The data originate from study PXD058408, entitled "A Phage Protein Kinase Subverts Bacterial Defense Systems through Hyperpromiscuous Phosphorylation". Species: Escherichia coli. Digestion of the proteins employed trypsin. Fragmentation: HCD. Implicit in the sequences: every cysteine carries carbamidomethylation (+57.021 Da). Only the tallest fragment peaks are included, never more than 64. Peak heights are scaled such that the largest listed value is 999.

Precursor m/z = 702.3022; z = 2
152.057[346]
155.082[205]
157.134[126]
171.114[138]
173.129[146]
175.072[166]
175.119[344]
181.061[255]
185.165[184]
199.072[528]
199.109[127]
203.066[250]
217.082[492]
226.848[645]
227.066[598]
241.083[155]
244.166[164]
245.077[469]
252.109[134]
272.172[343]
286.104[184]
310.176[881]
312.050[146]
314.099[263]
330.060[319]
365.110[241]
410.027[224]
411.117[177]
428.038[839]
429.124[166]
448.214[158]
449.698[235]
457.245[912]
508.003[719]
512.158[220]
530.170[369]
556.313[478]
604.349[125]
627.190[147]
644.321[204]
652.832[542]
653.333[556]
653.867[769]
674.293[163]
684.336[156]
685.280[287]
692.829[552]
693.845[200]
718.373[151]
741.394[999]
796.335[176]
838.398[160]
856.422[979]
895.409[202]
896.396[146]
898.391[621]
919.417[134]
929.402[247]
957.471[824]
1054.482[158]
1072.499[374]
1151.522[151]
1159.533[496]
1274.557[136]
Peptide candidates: {"EDSDTDGQVFYK": "99%"}
Molecular formula: C60H86N14O25; Explained intensity: 39%; Bond coverage: 9 of 11; Stretches of unproven order: G7-Q8, Y11-K12
Peak identities: 741.394 is y6; 856.422 is y7; 457.245 is y3; 310.176 is y2; 957.471 is y8; 227.066 is b2-H2O; 1159.533 is y10; 217.082 is a2; 556.313 is y4; 245.077 is b2; 1072.499 is y9; 530.170 is b5-H2O; 314.099 is b3-H2O; 429.124 is b4-H2O; 1054.482 is y9-H2O; 1274.557 is y11